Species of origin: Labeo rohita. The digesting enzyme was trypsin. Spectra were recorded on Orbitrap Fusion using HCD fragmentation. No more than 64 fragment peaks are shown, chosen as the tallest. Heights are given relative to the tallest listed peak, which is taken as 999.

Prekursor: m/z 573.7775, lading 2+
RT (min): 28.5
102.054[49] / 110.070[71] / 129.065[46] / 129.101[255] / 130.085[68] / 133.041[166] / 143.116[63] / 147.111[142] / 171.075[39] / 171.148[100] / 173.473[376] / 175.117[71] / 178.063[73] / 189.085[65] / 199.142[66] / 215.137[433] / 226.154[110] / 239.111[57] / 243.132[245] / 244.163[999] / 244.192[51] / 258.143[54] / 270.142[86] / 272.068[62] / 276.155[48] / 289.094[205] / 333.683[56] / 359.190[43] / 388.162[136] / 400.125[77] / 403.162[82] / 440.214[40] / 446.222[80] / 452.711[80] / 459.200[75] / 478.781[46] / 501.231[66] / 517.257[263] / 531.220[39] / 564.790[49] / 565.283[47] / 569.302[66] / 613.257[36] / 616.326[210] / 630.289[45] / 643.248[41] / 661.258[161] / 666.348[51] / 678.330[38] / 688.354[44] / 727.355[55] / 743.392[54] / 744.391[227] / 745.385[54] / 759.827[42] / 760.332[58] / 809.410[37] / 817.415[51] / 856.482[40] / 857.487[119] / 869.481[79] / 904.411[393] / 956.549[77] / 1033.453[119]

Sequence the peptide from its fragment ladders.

Taking the precursor at m/z 573.7775 with its charge of 2+, we get a neutral mass of 1145.540 Da.

The y ladder begins at 19.018 (water plus a proton) and is read from the C-terminus:
y1 147.111: +128.093 = K
y2 244.163: +97.052 = P
y3 359.190: +115.027 = D
y4 446.222: +87.032 = S
y5 517.257: +71.035 = A
y6 616.326: +99.069 = V
y7 744.391: +128.065 = Q
y8 904.411: +160.020 = C(+57.02)
y9 1033.453: +129.042 = E
From the final y ion to the full peptide (MH+): 113.09 = L/I

b ladder, starting at 1.007 for a proton, read from the N-terminus:
b2 243.132: +242.125 = perhaps E + L/I, or K + N (order unknown)
b3 403.162: +160.030 = C(+57.02)
b4 531.220: +128.058 = Q
b5 630.289: +99.069 = V

The peptide assignment is LEC(cam)QVASDPK, for which the calculated mass is 1145.539 Da. The steps do not tell L from I, so the letters chosen there are not shown by the ladders.

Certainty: confident
Explained peaks: 102.054 [Imm-E] | 129.101 [y1-H2O] | 130.085 [y1-NH3] | 133.041 [Imm-C(cam)] | 147.111 [y1] | 215.137 [a2] | 226.154 [y2-H2O] | 243.132 [b2] | 244.163 [y2] | 258.143 [internal VAS] | 289.094 [internal C(cam)Q] | 359.190 [y3] | 388.162 [internal C(cam)QV] | 403.162 [b3] | 446.222 [y4] | 452.711 [y8 2+] | 459.200 [internal C(cam)QVA] | 517.257 [y5] | 531.220 [b4] | 613.257 [b5-NH3] | 616.326 [y6] | 630.289 [b5] | 727.355 [y7-NH3] | 744.391 [y7] | 904.411 [y8] | 1033.453 [y9]